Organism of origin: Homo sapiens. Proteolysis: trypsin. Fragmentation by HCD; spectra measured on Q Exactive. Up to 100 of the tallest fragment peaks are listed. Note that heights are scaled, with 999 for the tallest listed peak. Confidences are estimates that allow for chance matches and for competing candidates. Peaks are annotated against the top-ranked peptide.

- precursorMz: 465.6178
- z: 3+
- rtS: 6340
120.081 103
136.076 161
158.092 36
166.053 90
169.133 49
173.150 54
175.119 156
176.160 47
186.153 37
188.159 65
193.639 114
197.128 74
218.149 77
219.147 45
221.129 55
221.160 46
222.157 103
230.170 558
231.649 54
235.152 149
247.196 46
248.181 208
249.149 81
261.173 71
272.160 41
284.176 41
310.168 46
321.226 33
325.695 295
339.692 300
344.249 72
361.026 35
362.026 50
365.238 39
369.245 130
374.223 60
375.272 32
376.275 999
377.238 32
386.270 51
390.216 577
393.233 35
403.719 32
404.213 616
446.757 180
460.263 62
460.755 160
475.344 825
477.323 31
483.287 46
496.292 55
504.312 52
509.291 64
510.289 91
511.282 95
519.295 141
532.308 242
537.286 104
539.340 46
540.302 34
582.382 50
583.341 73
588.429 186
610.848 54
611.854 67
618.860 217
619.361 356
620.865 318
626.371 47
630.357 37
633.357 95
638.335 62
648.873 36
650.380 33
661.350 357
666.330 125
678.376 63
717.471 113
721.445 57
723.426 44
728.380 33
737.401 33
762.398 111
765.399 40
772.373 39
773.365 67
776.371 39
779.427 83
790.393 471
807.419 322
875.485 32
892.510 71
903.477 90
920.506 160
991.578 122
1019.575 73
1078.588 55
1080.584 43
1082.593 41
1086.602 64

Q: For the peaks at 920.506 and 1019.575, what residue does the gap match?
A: The observed gap, 99.069, agrees with the residue mass of valine (V), 99.068.

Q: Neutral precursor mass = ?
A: The expression (m/z − 1.00728) × 3 evaluates to 1393.832 Da.

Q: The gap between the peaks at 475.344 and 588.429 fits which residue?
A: gap=113.085; residue=leucine or isoleucine (L/I); residue mass=113.084

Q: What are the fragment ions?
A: 136.08 -> imm. Y | 193.64 -> b1²⁺ | 230.17 -> cleaved tag | 339.69 -> b3²⁺ | 376.28 -> y1 | 386.27 -> b1 | 404.21 -> b4²⁺ | 460.76 -> b5²⁺ | 475.34 -> y2 | 510.29 -> b6²⁺ | 532.31 -> b2-NH3 | 588.43 -> y3 | 650.38 -> a3 | 661.35 -> b3-NH3 | 678.38 -> b3 | 717.47 -> y4 | 779.43 -> a4 | 790.39 -> b4-NH3 | 807.42 -> b4 | 892.51 -> a5 | 903.48 -> b5-NH3 | 920.51 -> b5 | 991.58 -> a6 | 1019.58 -> b6

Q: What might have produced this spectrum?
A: [TMT6plex]-RYEEIVK[TMT6plex] 98%

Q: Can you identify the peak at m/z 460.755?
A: mz=460.755; ion=b5²⁺; description=the first 5 residues (RYEEI), charge 2+